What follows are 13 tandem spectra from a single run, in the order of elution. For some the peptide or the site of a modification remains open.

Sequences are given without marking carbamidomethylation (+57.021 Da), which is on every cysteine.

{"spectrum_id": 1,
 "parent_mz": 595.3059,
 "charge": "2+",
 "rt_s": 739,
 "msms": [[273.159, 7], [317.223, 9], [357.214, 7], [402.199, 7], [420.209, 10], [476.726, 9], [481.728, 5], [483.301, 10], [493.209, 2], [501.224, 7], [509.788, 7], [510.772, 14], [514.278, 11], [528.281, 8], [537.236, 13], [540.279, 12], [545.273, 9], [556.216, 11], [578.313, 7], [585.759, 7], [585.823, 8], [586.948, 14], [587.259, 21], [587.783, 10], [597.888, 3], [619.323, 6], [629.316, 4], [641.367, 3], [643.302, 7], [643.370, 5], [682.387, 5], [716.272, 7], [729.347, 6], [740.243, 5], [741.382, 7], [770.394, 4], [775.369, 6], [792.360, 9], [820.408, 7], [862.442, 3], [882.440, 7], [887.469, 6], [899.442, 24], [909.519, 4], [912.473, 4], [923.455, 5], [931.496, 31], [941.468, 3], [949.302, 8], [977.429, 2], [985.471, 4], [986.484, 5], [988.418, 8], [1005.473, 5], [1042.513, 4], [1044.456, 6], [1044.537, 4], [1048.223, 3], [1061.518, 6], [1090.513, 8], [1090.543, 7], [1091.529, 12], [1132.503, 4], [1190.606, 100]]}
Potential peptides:
1. EEIREIESGK - strong
Annotated peaks: y3-H2O 273.159, y4-H2O 402.199, y4 420.209, b4 528.281, b6 770.394, b7 899.442, b8 986.484

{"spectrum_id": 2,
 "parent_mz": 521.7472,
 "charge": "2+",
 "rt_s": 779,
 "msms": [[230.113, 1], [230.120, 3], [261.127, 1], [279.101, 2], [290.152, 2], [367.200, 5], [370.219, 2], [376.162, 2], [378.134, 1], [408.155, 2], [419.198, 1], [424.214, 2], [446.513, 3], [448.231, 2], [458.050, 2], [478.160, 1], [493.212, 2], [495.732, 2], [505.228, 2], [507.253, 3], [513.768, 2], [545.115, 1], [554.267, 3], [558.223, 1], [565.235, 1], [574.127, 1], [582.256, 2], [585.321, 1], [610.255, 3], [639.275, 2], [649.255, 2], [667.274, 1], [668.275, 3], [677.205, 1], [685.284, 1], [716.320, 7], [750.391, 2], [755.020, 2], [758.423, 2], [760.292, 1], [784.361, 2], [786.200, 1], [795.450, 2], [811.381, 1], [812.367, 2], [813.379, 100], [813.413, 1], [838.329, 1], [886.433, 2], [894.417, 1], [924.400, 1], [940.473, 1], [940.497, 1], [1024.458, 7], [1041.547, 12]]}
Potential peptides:
1. TQPYDAYGK - moderate
Annotated peaks: b2 230.113, y3 367.200, internal PYDAY 610.255, internal PYDAYG 667.274, y6 716.320, y7 813.379, y8-NH3 924.400

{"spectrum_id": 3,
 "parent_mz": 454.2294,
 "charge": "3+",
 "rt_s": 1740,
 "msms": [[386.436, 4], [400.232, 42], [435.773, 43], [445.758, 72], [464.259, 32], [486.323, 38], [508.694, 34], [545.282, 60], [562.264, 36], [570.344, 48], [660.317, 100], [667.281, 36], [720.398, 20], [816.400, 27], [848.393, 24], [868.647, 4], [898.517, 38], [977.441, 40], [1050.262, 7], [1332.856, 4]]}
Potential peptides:
1. RATAIGMDCIPR - strong
Annotated peaks: b4 400.232, y4 545.282, b6 570.344, y5 660.317, b8 816.400

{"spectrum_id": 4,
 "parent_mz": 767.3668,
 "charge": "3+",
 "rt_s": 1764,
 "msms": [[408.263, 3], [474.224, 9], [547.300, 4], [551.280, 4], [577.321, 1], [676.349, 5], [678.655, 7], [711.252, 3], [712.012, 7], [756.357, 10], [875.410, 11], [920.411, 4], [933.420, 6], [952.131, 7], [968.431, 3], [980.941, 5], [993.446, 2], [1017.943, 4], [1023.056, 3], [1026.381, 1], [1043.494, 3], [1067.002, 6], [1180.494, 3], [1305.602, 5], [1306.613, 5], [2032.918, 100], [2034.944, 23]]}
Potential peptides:
1. APVPADSNSGVGEKADEELMQR - strong
Annotated peaks: y4 547.300, b6 551.280, y5 676.349, y16++ 875.410, y7 920.411, y18++ 968.431, y11 1305.602, y11 M+1 1306.613, y19 2032.918

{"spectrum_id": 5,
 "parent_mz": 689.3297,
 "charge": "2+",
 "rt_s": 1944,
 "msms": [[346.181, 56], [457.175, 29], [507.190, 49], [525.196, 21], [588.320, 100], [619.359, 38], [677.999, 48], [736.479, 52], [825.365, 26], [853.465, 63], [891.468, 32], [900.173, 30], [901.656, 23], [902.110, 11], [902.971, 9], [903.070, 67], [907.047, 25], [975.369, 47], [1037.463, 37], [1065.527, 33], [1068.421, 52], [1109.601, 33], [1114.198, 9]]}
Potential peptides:
1. KPAAGYPPAPDMY - strong
Annotated peaks: y4-H2O 507.190, y4 525.196, b6 588.320, b9 853.465, b11 1065.527

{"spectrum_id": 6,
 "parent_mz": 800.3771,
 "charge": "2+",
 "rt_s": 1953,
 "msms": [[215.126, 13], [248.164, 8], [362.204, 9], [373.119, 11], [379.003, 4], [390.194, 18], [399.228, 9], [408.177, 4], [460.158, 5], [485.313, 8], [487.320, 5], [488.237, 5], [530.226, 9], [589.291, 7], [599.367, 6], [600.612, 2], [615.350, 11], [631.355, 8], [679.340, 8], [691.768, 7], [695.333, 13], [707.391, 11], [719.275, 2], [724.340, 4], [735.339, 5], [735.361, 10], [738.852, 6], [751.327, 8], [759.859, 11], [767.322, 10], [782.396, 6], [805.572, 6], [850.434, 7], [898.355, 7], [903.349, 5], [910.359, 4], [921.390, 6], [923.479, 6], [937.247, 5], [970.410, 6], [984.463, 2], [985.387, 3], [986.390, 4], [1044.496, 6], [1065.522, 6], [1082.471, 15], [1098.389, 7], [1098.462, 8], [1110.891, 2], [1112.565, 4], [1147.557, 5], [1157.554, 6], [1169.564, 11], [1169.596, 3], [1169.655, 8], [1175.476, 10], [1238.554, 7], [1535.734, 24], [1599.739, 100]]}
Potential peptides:
1. MKELLSMEEM(+15.99)NTK - weak
2. MKELLSM(+15.99)EEMNTK - weak
The doubt is over which residue is modified.
Annotated peaks (top candidate): y2 248.164, y3 362.204, b5 615.350, y6 767.322, y7 898.355, y8-CH4SO 921.390, y8 985.387, y8 M+1 986.390, y9 1098.462, y10-CH4SO 1147.557, b10 1238.554, parent 1599.739

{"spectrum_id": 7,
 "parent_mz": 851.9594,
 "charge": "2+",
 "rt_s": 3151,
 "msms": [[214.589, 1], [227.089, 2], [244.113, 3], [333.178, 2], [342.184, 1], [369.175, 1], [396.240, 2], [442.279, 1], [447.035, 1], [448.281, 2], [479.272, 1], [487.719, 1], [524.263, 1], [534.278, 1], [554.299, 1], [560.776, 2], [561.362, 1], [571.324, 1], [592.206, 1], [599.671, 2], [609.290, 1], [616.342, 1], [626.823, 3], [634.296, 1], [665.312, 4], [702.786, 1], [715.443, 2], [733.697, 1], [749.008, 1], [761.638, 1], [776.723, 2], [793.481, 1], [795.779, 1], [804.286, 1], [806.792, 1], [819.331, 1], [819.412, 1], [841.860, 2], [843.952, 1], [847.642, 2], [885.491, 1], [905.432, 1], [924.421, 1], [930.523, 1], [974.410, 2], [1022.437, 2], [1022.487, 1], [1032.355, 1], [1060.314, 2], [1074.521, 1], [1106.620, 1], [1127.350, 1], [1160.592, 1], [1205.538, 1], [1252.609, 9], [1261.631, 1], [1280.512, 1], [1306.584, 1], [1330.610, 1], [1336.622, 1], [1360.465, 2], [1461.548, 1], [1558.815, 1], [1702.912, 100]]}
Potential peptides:
1. RVVSEPLELTQEFR - weak
Annotated peaks: b4 442.279, b5-NH3 554.299, b5 571.324, y7-NH3 905.432, b10-H2O 1106.620, y10 1261.631, parent 1702.912

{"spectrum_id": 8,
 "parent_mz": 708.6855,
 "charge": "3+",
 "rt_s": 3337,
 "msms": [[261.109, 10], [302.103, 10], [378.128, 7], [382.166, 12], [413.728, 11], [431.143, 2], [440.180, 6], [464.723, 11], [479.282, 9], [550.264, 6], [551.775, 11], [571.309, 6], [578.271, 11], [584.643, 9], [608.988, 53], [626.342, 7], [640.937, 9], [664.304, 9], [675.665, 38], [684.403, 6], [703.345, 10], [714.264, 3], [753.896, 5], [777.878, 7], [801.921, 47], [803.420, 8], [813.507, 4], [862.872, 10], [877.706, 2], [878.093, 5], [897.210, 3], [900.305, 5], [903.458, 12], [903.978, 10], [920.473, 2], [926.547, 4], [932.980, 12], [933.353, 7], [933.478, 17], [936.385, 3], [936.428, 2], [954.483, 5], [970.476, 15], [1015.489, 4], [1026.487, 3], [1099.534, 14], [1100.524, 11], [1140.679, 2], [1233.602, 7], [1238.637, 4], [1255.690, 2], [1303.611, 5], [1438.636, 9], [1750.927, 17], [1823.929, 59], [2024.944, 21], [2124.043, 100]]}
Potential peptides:
1. VCDFPSYDTINKLPEAVR - strong
Annotated peaks: y5 571.309, y6 684.403, y14++ 801.921, y8 926.547, y16++ 932.980, y16++ M+1 933.478, y10 1140.679, y11 1255.690, y17 2024.944, parent 2124.043

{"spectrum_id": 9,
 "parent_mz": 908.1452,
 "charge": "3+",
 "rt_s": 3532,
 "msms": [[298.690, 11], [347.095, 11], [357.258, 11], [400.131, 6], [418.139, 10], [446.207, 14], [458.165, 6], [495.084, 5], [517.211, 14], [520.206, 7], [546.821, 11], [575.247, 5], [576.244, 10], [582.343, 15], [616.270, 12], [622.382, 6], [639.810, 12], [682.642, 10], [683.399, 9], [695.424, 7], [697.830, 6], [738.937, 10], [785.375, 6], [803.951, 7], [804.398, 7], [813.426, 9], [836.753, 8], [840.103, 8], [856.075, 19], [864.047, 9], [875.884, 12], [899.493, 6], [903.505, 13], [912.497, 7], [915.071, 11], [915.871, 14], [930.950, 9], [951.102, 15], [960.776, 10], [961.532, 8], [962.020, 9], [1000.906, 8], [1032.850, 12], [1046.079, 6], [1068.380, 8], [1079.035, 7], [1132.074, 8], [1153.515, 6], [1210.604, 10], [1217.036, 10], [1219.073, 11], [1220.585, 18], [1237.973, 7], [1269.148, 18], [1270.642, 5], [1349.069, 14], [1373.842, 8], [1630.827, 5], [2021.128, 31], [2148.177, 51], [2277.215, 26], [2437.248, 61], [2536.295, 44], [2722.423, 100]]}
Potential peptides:
1. SVVCEGAVVESESILAPNSVVPPARR - strong
Annotated peaks: y5++ 298.690, internal CEGA 418.139, b4 446.207, y10++ 546.821, b5 575.247, y11++ 582.343, y6 695.424, y14++ 738.937, y20++ 1046.079, y23-NH3++ 1210.604, b16 1630.827, y21 2148.177, y22 2277.215, y23 2437.248, y24 2536.295, parent 2722.423

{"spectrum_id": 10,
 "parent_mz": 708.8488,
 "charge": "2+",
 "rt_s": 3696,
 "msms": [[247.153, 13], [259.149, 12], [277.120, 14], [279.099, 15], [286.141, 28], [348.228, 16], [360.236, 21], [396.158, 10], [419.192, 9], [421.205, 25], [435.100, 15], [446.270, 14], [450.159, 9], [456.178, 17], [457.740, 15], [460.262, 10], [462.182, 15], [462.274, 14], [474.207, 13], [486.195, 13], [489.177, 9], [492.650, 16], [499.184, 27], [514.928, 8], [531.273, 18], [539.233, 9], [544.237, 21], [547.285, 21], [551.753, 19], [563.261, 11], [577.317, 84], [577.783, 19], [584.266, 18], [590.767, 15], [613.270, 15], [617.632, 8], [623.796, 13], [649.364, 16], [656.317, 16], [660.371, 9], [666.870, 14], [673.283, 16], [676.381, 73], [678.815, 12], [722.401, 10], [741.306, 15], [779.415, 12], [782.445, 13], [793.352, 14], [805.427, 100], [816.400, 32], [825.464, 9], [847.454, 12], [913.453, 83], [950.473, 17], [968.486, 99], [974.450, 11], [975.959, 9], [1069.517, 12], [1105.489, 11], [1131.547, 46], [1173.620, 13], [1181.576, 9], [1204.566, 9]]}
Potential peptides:
1. GLDYYEVMGLTR - very strong
Annotated peaks: b3 286.141, y4 446.270, internal YYE 456.178, y5 577.317, y10++ 623.796, y6 676.381, b6 741.306, y7 805.427, y8-H2O 950.473, y8 968.486, y9 1131.547

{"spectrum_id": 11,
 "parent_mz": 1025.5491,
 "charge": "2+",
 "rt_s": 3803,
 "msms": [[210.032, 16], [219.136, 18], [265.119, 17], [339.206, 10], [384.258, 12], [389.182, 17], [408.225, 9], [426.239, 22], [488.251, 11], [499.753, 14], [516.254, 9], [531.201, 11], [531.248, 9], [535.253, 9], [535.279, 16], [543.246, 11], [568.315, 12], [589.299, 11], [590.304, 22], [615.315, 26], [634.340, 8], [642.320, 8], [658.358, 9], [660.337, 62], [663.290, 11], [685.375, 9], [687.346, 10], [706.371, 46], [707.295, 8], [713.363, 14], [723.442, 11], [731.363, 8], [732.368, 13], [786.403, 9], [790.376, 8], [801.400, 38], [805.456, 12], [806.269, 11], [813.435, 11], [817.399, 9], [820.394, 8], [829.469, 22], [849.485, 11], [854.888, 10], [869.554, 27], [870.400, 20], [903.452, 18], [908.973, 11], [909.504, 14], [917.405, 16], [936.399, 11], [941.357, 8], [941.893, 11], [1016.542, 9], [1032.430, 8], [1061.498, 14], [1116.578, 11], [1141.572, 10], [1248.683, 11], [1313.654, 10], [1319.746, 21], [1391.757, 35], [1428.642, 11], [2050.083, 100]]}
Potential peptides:
1. AYTGPVAAATYDGPTALVLAK - strong
Annotated peaks: internal PVAA 339.206, b6 589.299, b7-H2O 642.320, b7 660.337, b8-H2O 713.363, b8 731.363, y17++ 829.469, y9 869.554, b10 903.452, parent-H2O++ 1016.542, y12 1248.683, y13 1319.746, parent 2050.083

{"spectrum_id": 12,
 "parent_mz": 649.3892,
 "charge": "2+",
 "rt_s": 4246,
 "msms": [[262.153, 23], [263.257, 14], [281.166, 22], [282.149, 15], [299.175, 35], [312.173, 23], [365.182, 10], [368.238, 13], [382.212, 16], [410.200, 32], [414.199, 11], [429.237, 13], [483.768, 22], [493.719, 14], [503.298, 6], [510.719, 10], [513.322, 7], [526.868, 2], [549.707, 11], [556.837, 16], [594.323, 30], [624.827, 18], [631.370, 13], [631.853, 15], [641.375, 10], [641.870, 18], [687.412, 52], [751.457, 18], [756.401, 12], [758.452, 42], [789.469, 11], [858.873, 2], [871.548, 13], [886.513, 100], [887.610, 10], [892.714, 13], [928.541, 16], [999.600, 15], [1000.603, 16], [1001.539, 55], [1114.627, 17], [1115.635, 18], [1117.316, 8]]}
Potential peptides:
1. QGLAGLAALLQSR - very strong
Annotated peaks: y2 262.153, b3-H2O 281.166, b3-NH3 282.149, b3 299.175, b5-NH3 410.200, y4 503.298, y11++ 556.837, b7-NH3 594.323, y6 687.412, y7 758.452, y8 871.548, y9 928.541, y10 999.600, y10 M+1 1000.603

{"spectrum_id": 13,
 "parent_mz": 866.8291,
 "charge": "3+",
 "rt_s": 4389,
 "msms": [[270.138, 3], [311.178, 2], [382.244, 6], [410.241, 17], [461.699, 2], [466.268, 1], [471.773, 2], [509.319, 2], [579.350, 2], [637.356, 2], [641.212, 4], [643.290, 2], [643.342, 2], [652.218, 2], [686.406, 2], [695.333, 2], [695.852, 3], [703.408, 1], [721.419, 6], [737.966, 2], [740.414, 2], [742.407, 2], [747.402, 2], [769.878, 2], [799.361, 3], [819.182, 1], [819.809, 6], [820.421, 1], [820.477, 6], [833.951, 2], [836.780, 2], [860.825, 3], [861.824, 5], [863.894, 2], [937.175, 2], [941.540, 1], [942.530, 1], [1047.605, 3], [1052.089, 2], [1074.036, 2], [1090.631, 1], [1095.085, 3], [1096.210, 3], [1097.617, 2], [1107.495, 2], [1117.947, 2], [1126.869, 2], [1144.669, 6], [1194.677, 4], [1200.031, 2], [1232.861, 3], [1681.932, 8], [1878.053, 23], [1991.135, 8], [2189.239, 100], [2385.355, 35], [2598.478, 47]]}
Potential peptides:
1. AAAPVPTLPVPSWALGKPVSLDAVNK - strong
Annotated peaks: a5 382.244, b5 410.241, y9++ 471.773, b8-H2O 703.408, b8 721.419, y14-H2O++ 740.414, parent-H2O+++ 860.825, y9 942.530, y22++ 1144.669, y16 1681.932, y18 1878.053, y19 1991.135, y21 2189.239, y23 2385.355, parent 2598.478

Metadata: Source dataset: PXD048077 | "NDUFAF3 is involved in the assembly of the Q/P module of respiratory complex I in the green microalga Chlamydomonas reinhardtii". The sample originates from Chlamydomonas reinhardtii. The study asks how mitochondrial complex I, including the ferredoxin bridge and carbonic anhydrase domain, is assembled in Chlamydomonas reinhardtii, focusing on the assembly factor NDUFAF3. Mitochondria from a strain with C-terminally 3xFLAG-tagged NDUFAF3 were used for anti-FLAG immunoprecipitations, compared with wild-type mitochondria. Protein G immunoprecipitations with or without TYKY antibodies were also run, and interacting proteins were identified by mass spectrometry. The sample: material: purified mitochondria; extract: immunoprecipitation eluate. The proteins underwent trypsin digestion. Recorded on Q Exactive.